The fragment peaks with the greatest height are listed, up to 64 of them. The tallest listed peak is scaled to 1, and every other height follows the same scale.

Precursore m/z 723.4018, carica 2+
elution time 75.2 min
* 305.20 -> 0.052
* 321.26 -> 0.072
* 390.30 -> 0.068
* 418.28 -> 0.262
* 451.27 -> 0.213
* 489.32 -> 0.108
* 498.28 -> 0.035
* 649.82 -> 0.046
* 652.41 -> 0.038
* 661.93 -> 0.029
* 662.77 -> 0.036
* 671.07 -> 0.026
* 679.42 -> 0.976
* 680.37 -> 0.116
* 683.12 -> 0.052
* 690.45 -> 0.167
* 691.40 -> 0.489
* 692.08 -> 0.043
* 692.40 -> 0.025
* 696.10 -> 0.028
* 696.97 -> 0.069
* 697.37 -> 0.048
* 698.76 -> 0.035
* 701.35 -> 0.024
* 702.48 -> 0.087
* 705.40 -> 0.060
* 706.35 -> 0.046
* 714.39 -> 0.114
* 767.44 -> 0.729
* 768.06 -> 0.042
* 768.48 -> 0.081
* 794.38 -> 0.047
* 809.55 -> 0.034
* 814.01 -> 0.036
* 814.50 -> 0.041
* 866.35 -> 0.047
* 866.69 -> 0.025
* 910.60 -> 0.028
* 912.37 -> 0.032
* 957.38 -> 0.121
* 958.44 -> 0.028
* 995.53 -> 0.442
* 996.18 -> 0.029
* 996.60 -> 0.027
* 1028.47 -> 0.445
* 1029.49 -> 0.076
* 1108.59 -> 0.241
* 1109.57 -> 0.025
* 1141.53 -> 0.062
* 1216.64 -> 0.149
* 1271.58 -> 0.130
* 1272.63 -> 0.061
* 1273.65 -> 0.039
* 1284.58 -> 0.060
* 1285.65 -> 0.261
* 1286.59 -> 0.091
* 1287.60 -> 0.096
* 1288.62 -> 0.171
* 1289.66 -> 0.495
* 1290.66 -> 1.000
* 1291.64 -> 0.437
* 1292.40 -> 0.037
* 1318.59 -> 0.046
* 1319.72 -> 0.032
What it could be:
  (tmtpro)-LAYDVEIYR [almost certain]
Calculated mass: 1444.7887 Da
Precursor mass error: +0.3 ppm
Explained intensity: 47%
Bonds covered: 8 of 8
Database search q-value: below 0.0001
Taxon: Streptomyces formicae
Precursor neutral mass: 1444.789 Da
Residues the ladder does not order: none
Assignments: [(679.42, "y(5)"), (767.44, "b(4)"), (1028.47, "y(8)"), (995.53, "b(6)"), (418.28, "b(1)"), (1108.59, "b(7)"), (451.27, "y(3)"), (1271.58, "b(8)"), (957.38, "y(7)"), (680.37, "y(5) iso1"), (714.39, "prec-H2O++"), (489.32, "b(2)"), (1029.49, "y(8) iso1"), (390.30, "a(1)"), (1272.63, "b(8) iso1"), (794.38, "y(6)"), (866.35, "b(5)"), (652.41, "b(3)"), (958.44, "y(7) iso1"), (1109.57, "b(7) iso1")]

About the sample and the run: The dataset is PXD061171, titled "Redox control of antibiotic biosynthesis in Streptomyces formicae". Organism: Streptomyces formicae. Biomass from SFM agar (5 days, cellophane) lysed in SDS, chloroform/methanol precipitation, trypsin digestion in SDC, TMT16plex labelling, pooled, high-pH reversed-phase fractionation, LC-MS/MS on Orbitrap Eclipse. Recorded for this sample: material: whole-cell biomass; medium: SFM agar; time: 5 days growth. The peptides result from digestion with trypsin. Fragmentation by CID; spectra measured on Orbitrap Eclipse. Fragment m/z values are accurate only to about 0.5.